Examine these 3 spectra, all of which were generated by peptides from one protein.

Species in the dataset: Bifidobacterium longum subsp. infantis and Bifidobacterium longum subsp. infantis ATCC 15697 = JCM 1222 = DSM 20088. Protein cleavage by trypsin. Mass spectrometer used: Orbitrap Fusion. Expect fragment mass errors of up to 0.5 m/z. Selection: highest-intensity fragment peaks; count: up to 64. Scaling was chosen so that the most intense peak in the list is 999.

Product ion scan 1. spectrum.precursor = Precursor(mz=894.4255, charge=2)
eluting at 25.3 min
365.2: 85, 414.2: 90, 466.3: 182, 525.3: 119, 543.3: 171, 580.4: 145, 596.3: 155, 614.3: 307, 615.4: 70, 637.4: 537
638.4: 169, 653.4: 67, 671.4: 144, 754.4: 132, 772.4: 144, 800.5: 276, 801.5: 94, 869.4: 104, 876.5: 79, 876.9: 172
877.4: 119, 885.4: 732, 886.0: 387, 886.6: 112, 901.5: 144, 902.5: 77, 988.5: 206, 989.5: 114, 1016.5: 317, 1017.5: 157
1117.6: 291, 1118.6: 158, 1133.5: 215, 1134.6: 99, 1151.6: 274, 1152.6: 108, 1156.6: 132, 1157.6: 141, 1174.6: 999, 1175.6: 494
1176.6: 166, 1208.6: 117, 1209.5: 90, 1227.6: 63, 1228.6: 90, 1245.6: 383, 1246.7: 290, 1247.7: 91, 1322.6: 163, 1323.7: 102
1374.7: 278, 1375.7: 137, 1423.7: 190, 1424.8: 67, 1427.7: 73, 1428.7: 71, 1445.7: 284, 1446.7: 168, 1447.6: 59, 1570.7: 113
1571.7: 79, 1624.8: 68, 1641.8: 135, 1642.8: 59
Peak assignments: {"y3 +FAK": 365.2, "y4 +T": 466.3, "y5 +N": 580.4, "y6 +G": 637.4, "y7 +Y": 800.5, "y8 +T": 901.5, "y9 +D": 1016.5, "y10 +T": 1117.6, "y11 +G": 1174.6, "y12 +A": 1245.6, "y13 +E": 1374.7, "y14 +A": 1445.7, "b5": 414.2, "b6 +E": 543.3, "b7 +A": 614.3, "b8 +G": 671.4, "b9 +T": 772.4, "b11 +DT": 988.5, "b12 +Y": 1151.6, "b13 +G": 1208.6, "b14 +N": 1322.6, "b15 +T": 1423.7, "b16 +F": 1570.7, "b17 +A": 1641.8, "y11-H2O": 1156.6, "y11-NH3": 1157.6, "y12-H2O": 1227.6, "y12-NH3": 1228.6, "y14-H2O": 1427.7, "b6-H2O": 525.3, "b7-H2O": 596.3, "b8-H2O": 653.4, "b9-H2O": 754.4, "b10-H2O": 869.4, "b12-H2O": 1133.5, "b17-NH3": 1624.8, "prec-H2O(2+)": 885.4, "b7+i": 615.4, "y6+i": 638.4, "y7+i": 801.5, "y8+i": 902.5, "b11+i": 989.5, "y9+i": 1017.5, "y10+i": 1118.6, "b12-H2O+i": 1134.6, "b12+i": 1152.6, "y11+i": 1175.6, "b13+i": 1209.5, "y12+i": 1246.7, "b14+i": 1323.7, "y13+i": 1375.7, "b15+i": 1424.8, "y14+i": 1446.7, "b16+i": 1571.7, "b17+i": 1642.8}
Possible sequences:
- SAAIAEAGTDTYGNTFAK: high, 99%

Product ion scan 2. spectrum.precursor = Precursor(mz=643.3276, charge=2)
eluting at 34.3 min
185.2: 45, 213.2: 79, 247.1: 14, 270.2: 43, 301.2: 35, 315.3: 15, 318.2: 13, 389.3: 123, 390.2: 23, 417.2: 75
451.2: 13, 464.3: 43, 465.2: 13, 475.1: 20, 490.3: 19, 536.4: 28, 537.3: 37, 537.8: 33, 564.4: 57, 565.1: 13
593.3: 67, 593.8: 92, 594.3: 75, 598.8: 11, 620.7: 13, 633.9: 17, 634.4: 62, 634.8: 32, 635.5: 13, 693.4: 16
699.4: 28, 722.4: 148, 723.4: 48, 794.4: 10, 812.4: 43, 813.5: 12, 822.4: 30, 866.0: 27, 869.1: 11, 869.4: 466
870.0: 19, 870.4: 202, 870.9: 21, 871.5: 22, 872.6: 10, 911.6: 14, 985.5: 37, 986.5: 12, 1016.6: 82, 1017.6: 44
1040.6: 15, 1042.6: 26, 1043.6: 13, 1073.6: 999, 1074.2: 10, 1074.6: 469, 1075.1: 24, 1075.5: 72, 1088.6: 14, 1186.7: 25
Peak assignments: {"y3 +GPK": 301.2, "y4 +Y": 464.3, "y5 +E": 593.3, "y6 +E": 722.4, "y7 +F": 869.4, "y8 +F": 1016.6, "y9 +G": 1073.6, "y9(2+)": 537.3, "y10 +L": 1186.7, "y10(2+)": 593.8, "b2 +VL": 213.2, "b3 +G": 270.2, "b4 +F": 417.2, "b5 +F": 564.4, "b6 +E": 693.4, "b7 +E": 822.4, "b8 +Y": 985.5, "b9 +G": 1042.6, "a2": 185.2, "a4": 389.3, "a5": 536.4, "prec-H2O(2+)": 634.4, "y4+i": 465.2, "y6+i": 723.4, "b8+i": 986.5, "y8+i": 1017.6, "b9+i": 1043.6}
Possible sequences:
- VLGFFEEYGPK: high, 99%

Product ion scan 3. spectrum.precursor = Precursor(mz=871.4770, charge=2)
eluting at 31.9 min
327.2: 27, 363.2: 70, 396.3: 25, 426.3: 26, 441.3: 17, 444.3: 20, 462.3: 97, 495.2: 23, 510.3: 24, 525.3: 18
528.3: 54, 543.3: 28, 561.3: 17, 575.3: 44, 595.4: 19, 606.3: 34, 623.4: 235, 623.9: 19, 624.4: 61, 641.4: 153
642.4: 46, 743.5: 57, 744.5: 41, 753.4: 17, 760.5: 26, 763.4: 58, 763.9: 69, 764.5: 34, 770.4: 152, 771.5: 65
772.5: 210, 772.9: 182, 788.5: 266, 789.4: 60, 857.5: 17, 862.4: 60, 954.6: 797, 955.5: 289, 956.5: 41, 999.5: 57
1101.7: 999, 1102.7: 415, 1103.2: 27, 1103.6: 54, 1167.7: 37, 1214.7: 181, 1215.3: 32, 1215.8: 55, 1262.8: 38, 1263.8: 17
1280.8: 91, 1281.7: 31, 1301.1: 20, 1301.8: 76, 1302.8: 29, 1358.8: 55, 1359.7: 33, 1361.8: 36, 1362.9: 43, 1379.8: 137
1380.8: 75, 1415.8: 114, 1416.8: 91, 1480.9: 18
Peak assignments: {"y3 +TDK": 363.2, "y4 +V": 462.3, "y5 +L": 575.3, "y7 +PA": 743.5, "y9 +PN": 954.6, "y10 +F": 1101.7, "y11 +I": 1214.7, "y12 +S": 1301.8, "y13 +G": 1358.8, "y14 +G": 1415.8, "y15(2+) +Q": 772.5, "b3 +VVQ": 327.2, "b5 +GG": 441.3, "b6 +S": 528.3, "b7 +I": 641.4, "b8 +F": 788.5, "b10 +PN": 999.5, "b12 +PA": 1167.7, "b13 +L": 1280.8, "b14 +V": 1379.8, "b15 +T": 1480.9, "y4-H2O": 444.3, "b6-H2O": 510.3, "b7-H2O": 623.4, "b8-H2O": 770.4, "b13-H2O": 1262.8, "b14-H2O": 1361.8, "b14-NH3": 1362.9, "a8": 760.5, "b7+i": 642.4, "b8+i": 789.4, "y9+i": 955.5, "y10+i": 1102.7, "b13+i": 1281.7, "y12+i": 1302.8, "y13+i": 1359.7, "b14+i": 1380.8, "y14+i": 1416.8}
Possible sequences:
- VVQGGSIFPNPALVTDK: high, 99%

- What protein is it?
  Acetate kinase (ackA, B7GSX6, Bifidobacterium longum).

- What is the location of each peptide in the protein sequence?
  VLGFFEEYGPK (69-79), VVQGGSIFPNPALVTDK (92-108), SAAIAEAGTDTYGNTFAK (392-409).

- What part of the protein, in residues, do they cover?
  They account for 46 of the protein's 409 residues (11%).